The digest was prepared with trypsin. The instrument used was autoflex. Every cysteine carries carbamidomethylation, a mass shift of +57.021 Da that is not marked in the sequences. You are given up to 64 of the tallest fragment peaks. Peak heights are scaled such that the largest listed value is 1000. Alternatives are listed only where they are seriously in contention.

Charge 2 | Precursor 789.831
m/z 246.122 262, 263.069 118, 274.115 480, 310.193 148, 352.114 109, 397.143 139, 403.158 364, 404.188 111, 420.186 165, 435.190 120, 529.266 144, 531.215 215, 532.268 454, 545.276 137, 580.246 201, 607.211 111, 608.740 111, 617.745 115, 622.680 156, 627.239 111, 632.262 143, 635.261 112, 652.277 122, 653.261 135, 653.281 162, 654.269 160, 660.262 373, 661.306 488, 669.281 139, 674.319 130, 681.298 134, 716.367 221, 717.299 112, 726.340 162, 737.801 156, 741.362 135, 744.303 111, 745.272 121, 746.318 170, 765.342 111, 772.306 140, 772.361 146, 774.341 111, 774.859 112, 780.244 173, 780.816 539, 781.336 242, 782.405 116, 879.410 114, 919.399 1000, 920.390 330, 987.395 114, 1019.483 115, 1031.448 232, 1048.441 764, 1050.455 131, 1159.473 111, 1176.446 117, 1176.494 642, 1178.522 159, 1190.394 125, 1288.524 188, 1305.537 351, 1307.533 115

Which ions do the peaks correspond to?
919.399 -> y7; 1048.441 -> y8; 1176.494 -> y9; 780.816 -> precursor-H2O++; 661.306 -> y5; 274.115 -> b2; 532.268 -> y4; 660.262 -> b5; 403.158 -> b3; 1305.537 -> y10; 246.122 -> a2; 531.215 -> b4; 580.246 -> y9-NH3++; 1288.524 -> y10-NH3; 746.318 -> y11++; 653.281 -> y10++; 737.801 -> y11-NH3++; 772.361 -> y6-H2O; 632.262 -> a5; 1176.446 -> b9; 1159.473 -> y9-NH3

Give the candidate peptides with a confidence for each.
SWEQEEEEEEVR
Confidence: confident, 99%
Alternative assignments: none in contention

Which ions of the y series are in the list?
y4, y5, y7, y8, y9, y10 and y11.

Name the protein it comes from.
Apolipoprotein B receptor (APOBR, Q0VD83), residues 175 to 186.